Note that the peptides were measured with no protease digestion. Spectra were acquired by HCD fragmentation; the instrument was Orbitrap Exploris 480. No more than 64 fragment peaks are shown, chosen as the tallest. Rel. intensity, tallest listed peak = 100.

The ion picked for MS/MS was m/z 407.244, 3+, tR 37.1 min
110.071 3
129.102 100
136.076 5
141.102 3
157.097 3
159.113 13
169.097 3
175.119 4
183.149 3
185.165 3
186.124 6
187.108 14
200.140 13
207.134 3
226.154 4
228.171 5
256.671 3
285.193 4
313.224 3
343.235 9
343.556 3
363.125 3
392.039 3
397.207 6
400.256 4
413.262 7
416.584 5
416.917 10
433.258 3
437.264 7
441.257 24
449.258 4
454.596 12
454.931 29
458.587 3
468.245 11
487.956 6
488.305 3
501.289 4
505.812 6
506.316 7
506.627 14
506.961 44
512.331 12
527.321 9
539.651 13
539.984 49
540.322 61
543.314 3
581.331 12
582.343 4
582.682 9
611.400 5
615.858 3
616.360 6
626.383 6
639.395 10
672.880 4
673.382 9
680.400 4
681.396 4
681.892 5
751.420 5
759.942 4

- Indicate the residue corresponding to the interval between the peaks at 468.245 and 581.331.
  It works out to 113.086, which fits leucine or isoleucine (L/I) (residue mass 113.084).

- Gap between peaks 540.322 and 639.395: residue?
  Gap: 99.073 | Match: valine (V) | Residue mass: 99.068

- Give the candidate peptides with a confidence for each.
  QRGVVVLAKSY, probability 0.99

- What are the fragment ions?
  136.076 [imm(Y)] | 313.224 [LAK internal] | 397.207 [y3] | 400.256 [LAKS internal] | 413.262 [a4] | 441.257 [b4] | 468.245 [y4] | 512.331 [a5] | 540.322 [b5] | 581.331 [y5] | 611.400 [a6] | 639.395 [b6] | 680.400 [y6]

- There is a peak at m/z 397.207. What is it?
  Peak at m/z 397.207, assigned y3: the last 3 residues (KSY), charge 1+.

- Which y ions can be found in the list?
  y3, y4, y5 and y6.

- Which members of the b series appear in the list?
  b4, b5 and b6.